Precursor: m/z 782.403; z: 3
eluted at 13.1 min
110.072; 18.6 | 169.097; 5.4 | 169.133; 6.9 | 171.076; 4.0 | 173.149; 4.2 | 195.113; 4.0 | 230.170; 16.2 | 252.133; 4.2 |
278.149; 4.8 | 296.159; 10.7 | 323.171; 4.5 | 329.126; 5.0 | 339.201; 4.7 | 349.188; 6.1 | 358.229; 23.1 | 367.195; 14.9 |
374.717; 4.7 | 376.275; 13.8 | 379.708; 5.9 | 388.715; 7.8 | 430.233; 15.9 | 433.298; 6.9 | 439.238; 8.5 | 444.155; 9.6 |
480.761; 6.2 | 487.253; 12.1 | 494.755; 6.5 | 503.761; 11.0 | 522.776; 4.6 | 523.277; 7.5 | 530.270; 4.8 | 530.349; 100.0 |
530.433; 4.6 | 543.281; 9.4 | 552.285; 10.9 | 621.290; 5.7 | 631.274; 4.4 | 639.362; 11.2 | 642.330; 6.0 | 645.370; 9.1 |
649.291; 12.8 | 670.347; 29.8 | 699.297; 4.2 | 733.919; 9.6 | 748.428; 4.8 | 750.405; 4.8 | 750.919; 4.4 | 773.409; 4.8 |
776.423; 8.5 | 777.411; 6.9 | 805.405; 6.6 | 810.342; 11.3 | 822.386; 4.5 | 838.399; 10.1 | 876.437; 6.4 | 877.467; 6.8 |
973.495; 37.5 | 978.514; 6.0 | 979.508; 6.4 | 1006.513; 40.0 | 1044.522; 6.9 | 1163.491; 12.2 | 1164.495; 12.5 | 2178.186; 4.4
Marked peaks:
| m/z | ion |
|---|---|
| 376.275 | y1 +K[TMT6plex] |
| 433.298 | y2 +G |
| 530.349 | y3 +P |
| 645.370 | y4 +D |
| 805.405 | y5 +C[Carbamidomethyl] |
| 876.437 | y6 +A |
| 973.495 | y7 +P |
| 487.253 | y7 2+ |
| 1044.522 | y8 +A |
| 522.776 | y8 2+ |
| 670.347 | y11 2+ +PPT |
| 358.229 | b1 +[TMT6plex]-Q |
| 639.362 | b4 +PPS |
| 776.423 | b5 +H |
| 388.715 | b5 2+ |
| 877.467 | b6 +T |
| 439.238 | b6 2+ |
| 1006.513 | b7 +E |
| 503.761 | b7 2+ |
| 552.285 | b8 2+ +P |
| 379.708 | b5-H2O 2+ |
| 430.233 | b6-H2O 2+ |
| 494.755 | b7-H2O 2+ |
| 543.281 | b8-H2O 2+ |
| 642.330 | b10-H2O 2+ |
| 748.428 | a5 |
| 978.514 | a7 |
| 169.097 | int(AP) |
| 195.113 | int(PP) |
| 278.149 | int(PPT-H2O) |
| 296.159 | int(PPT) |
| 329.126 | int(PAC[Carbamidomethyl]) |
| 367.195 | int(PPTA) |
| 444.155 | int(PAC[Carbamidomethyl]D) |
| 649.291 | int(PPSHTE) |
| 110.072 | imm H |
| 230.170 | intact tag |
Possible peptides:
* [TMT6plex]-QPPSHTEPPTAPAC[Carbamidomethyl]DPGK[TMT6plex]: 99%
Modifications: a TMT 6/10/11-plex tag on the N-terminus, carbamidomethylation on C14 and a TMT 6/10/11-plex tag on K18
Intensity explained: 75%
Cleavages seen: 14 of 17
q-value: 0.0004
Measured neutral mass: 2344.187 Da
Order not shown by the fragments: P2-S4, P9-T10

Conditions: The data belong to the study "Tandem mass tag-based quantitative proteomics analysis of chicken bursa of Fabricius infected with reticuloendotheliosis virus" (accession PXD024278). The sample was prepared from Gallus gallus. Experimental condition: strain: specific-pathogen-free chicken; material: bursa of Fabricius; fraction: 5. The proteins underwent trypsin digestion. The mass spectrometer used was Q Exactive Plus, with HCD as the fragmentation method.